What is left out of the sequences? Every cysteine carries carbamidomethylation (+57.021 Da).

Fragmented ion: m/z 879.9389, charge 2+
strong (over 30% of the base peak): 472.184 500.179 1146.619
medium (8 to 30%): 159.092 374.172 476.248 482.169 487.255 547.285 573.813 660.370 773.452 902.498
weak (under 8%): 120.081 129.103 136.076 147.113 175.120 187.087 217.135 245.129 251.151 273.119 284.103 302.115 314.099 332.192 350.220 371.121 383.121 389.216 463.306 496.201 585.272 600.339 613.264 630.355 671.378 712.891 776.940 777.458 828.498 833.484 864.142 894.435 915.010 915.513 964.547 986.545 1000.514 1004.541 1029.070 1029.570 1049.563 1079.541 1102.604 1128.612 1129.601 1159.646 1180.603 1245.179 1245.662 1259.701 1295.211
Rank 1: [Gln->pyro-Glu]-QSDWLPFELLASGGQK
ID confidence: 0.99
Other contenders: -
Calculated monoisotopic mass: 1757.8625 Da
Error: +0.5 ppm
Bonds covered: 12 of 15
From protein: UBX domain-containing protein 6 (UBXN6, Q9BZV1)
Protein's organism: Homo sapiens
Order not shown by the fragments: Q1-D3, G14-Q15
Ions assigned: {"1146.619": "y11", "472.184": "a4", "500.179": "b4", "159.092": "Imm-W", "547.285": "y6", "476.248": "y5", "374.172": "int(PFE)", "573.813": "y11++", "660.370": "y7", "773.452": "y8", "482.169": "b4-H2O", "487.255": "int(LPFE)", "902.498": "y9", "613.264": "b5", "389.216": "y4", "1049.563": "y10", "302.115": "int(DW)", "245.129": "int(PF)", "1259.701": "y12", "217.135": "int(PF-CO)", "600.339": "int(PFELL)", "1129.601": "y11-NH3", "1128.612": "y11-H2O", "120.081": "Imm-F", "671.378": "int(PFELLA)", "314.099": "b3", "630.355": "y12++", "129.103": "y1-H2O", "273.119": "int(ASGG)", "332.192": "y3", "585.272": "a5", "147.113": "y1"}

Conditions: Organism: Homo sapiens. Fragment ions were generated by HCD.